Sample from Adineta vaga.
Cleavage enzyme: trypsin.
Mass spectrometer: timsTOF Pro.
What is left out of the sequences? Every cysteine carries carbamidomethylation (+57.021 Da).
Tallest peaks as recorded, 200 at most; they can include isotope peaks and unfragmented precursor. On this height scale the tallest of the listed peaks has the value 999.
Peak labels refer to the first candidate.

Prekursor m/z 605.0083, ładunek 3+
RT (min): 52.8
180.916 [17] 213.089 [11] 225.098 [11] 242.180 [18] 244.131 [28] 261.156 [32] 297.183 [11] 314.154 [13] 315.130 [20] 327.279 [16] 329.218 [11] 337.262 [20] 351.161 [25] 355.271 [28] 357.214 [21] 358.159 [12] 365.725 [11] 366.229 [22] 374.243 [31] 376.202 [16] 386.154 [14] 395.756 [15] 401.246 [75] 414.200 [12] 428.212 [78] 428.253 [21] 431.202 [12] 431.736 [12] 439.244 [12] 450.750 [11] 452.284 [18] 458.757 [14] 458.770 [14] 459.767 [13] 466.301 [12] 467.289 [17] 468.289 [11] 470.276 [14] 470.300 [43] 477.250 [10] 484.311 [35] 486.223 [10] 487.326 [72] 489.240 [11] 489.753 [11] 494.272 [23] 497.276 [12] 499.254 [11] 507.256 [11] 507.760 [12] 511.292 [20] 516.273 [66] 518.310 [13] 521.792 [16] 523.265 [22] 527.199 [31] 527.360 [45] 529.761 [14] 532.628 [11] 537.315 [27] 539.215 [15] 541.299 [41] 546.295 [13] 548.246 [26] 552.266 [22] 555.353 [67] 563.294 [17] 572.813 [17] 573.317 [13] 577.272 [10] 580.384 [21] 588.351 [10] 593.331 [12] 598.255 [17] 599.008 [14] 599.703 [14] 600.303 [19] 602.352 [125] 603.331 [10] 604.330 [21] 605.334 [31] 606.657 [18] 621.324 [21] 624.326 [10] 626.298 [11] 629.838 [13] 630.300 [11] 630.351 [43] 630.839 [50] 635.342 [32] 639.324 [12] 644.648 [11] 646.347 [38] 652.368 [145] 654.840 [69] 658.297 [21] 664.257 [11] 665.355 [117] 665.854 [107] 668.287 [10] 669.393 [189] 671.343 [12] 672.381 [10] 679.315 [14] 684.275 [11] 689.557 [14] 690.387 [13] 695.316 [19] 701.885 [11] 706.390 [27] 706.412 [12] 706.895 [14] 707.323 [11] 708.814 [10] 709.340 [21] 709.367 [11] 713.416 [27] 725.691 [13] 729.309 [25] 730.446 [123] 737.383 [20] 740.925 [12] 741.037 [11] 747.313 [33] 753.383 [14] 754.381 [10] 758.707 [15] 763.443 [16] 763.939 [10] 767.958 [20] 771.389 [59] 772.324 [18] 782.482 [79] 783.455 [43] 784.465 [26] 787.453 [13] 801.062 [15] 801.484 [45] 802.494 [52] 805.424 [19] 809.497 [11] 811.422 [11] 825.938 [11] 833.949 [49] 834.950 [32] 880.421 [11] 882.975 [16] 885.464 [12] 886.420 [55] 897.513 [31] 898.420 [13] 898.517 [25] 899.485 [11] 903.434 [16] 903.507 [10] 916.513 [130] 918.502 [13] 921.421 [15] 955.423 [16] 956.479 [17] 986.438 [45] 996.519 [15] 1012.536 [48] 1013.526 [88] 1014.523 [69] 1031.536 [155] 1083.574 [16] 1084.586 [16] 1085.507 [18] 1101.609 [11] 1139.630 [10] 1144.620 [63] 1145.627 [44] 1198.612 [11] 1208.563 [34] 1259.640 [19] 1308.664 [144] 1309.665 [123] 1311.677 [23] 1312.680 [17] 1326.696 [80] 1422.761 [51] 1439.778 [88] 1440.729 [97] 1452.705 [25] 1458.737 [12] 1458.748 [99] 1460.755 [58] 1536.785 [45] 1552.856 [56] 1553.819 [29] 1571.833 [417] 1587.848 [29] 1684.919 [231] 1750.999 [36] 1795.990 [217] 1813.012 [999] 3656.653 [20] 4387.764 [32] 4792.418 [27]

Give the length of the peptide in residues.
Number of residues: 16.

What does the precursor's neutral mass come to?
It is 1812.003 Da, since (m/z − 1.00728) × 3 gives that value.

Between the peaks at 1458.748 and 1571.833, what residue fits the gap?
The distance between the peaks is 113.085, which fits the residue mass of leucine or isoleucine (L/I), 113.084.

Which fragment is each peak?
y2-NH3+ (244.131), y2+ (261.156), int. EAN (315.130), a3+ (327.279), b3-H2O+ (337.262), b3+ (355.271), y3-NH3+ (357.214), y6++ (365.725), y3+ (374.243), y7++ (401.246), int. ANID (414.200), int. LEAN (428.212), int. AKDL (428.253), y8++ (458.757), b4-H2O+ (466.301), b4-NH3+ (467.289), b4-NH3+ isotope (468.289), y4-NH3+ (470.300), b4+ (484.311), y4+ (487.326), y9-NH3++ (507.760), y9++ (516.273), a5+ (527.360), b5+ (555.353), y10++ (572.813), y10++ isotope (573.317), precursor-H2O+++ (599.008), y5+ (602.352), y11-NH3++ (621.324), y11++ (629.838), b6-NH3+ (652.368), b12-H2O++ (654.840), y12++ (665.355), y12++ isotope (665.854), b6+ (669.393), y6-NH3+ (713.416), y6+ (730.446), b7+ (782.482), y7+ (801.484), b15++ (833.949), b8+ (897.513), b8+ isotope (898.517), y8-NH3+ (899.485), y8+ (916.513), b9+ (1012.536), y9-H2O+ (1013.526), y9-H2O+ isotope (1014.523), y9+ (1031.536), b10+ (1083.574), b10+ isotope (1084.586), y10+ (1144.620), y10+ isotope (1145.627), y12-H2O+ (1311.677), y12-H2O+ isotope (1312.680), b12+ (1326.696), b13-NH3+ (1422.761), b13+ (1439.778), y13-H2O+ (1440.729), y13+ (1458.748), b14+ (1552.856), y14-H2O+ (1553.819), y14+ (1571.833), y15+ (1684.919), precursor+ (1813.012)

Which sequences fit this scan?
KLLEANIDDAKDLLNK [99%]

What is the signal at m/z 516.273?
Ion y9++ is the peak at m/z 516.273: the last 9 residues (DDAKDLLNK), charge 2+.

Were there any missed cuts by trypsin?
2 in total, after K1 and K11.

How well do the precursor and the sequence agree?
Expected m/z 605.0070; deviation +2.1 ppm.

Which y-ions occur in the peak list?
y2, y3, y4, y5, y6, y7, y8, y9, y10, y11, y12, y13, y14 and y15.